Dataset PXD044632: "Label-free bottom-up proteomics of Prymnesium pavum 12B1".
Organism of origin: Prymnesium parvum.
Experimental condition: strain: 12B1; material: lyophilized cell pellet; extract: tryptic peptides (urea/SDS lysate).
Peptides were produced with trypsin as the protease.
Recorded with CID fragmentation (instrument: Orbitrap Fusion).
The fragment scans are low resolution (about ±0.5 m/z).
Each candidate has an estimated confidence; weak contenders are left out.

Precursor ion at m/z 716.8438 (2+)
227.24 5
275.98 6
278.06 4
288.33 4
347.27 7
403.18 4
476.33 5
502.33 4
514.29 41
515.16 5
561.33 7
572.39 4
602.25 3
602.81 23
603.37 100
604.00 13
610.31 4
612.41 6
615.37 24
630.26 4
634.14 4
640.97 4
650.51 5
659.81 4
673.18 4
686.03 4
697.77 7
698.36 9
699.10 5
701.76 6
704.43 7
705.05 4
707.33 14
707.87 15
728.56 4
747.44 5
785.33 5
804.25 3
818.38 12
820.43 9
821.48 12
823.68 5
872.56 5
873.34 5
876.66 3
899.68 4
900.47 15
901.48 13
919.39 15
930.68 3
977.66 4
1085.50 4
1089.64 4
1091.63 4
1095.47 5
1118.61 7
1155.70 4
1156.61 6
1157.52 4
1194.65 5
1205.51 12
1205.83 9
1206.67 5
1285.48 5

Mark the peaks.
288.33: y2 +LR
514.29: y4 +PE
615.37: y5 +T
728.56: y6 +L
900.47: y8 +DG
1118.61: y10 +SM
818.38: b8
919.39: b9 +T
630.26: b6-18
707.87: precursor-18^2

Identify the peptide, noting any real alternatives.
AGWSMDGLTPELR (confidence 99%)

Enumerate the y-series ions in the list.
y2, y4, y5, y6, y8 and y10.

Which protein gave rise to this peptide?
Uncharacterized protein (AB1Y20_022508, A0AB34JGG4), residues 117 to 129.